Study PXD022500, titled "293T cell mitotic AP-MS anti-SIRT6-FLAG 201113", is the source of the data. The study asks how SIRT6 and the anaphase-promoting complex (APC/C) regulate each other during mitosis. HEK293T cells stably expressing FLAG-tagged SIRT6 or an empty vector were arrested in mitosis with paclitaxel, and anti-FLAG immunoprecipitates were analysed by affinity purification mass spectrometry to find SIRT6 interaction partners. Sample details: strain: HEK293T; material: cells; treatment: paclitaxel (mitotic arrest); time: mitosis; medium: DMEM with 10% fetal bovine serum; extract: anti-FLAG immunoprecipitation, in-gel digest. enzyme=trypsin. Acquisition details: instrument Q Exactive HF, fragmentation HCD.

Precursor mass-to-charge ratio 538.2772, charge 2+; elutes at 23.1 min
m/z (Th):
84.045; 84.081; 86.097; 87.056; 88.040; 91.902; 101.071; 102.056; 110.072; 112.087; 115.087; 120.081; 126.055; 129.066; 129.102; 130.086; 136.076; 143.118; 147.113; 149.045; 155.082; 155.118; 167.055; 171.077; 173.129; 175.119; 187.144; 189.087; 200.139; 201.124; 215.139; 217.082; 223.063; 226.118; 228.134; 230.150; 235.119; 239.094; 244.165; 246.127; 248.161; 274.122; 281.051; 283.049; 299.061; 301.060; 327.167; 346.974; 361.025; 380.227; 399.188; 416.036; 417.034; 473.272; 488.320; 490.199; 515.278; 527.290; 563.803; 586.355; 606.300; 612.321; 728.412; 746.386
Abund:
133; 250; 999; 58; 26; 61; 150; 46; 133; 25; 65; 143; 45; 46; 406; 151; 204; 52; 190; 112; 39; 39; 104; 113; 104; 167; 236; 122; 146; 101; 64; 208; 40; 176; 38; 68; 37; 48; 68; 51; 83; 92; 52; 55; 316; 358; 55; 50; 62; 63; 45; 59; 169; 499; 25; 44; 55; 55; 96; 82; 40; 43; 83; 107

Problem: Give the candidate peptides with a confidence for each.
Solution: TDIC(cam)IPQTK [99%]

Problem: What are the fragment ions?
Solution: imm Q-NH3 (84.045), imm K-NH3 (84.081), imm L/I (86.097), imm D (88.040), imm Q (101.071), y1-H2O (129.102), y1-NH3 (130.086), y1 (147.113), a2 (189.087), b2 (217.082), y4-H2O^2+ (228.134), y2-H2O (230.150), y2 (248.161), int(PQT) (327.167), y4 (473.272), b4 (490.199), y5 (586.355), y6 (746.386)

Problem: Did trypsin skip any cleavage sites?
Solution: There are none.

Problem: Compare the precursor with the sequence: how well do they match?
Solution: The expected m/z is 538.2762, making the error +1.8 ppm.